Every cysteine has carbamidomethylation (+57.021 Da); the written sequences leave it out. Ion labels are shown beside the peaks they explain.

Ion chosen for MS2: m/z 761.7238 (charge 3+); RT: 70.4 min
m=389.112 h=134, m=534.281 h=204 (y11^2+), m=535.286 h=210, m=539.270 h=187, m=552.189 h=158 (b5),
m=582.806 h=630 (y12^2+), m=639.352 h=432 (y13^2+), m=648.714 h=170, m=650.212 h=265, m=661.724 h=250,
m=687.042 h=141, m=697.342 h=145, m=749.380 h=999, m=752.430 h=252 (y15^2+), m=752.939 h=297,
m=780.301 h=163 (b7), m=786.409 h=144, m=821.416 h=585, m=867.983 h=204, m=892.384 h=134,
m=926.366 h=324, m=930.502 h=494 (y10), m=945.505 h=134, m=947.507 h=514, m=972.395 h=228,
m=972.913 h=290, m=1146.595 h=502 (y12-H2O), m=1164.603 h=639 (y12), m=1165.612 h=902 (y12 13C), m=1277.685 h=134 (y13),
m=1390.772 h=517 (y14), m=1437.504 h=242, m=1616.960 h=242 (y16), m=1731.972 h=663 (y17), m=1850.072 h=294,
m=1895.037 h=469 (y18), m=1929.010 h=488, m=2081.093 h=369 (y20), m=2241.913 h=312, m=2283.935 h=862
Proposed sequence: DSGEYDLIIIPHGAGQIQGTAK
Certainty: 90%
Modifications: none; Formula: C100H159N27O34; Calculated mass: 2282.1543 Da; Error: -2.1 ppm; Cleavages seen: 10 of 21; Neutral mass: 2282.150 Da; Residues the ladder does not order: D1-S2, G3-E4, G13-K22

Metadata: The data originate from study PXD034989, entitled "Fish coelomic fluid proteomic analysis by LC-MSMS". The digest was prepared with trypsin. Note that the instrument was timsTOF Pro.